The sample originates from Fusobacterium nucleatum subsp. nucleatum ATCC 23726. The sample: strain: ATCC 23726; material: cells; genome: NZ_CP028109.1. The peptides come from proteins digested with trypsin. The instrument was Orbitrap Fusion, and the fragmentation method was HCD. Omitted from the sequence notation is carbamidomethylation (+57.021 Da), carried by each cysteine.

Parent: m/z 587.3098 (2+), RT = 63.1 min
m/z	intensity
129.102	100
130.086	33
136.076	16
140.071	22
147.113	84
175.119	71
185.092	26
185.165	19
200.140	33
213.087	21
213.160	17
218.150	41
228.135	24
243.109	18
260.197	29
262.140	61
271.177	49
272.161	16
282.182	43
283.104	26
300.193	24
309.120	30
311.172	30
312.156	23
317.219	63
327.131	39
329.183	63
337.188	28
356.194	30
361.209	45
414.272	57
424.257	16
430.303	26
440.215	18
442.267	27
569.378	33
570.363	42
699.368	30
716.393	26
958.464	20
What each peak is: y1 +K (147.113) | y2 +D (262.140) | y3 +V (361.209) | y6 +QNI (716.393) | y1-H2O (129.102) | y1-NH3 (130.086) | y6-NH3 (699.368) | b2-H2O (213.087) | b3-H2O (327.131) | b4-H2O (440.215) | internal TNL-H2O (311.172) | internal TNL (329.183) | internal NLQ (356.194)
Proposed sequence: ETNLQNIVDK (90%)
Mods: none
Molecular formula: C49H84N14O19
Calculated mass: 1172.6037 Da
Intensity explained: 41%
Bond coverage: 4 of 9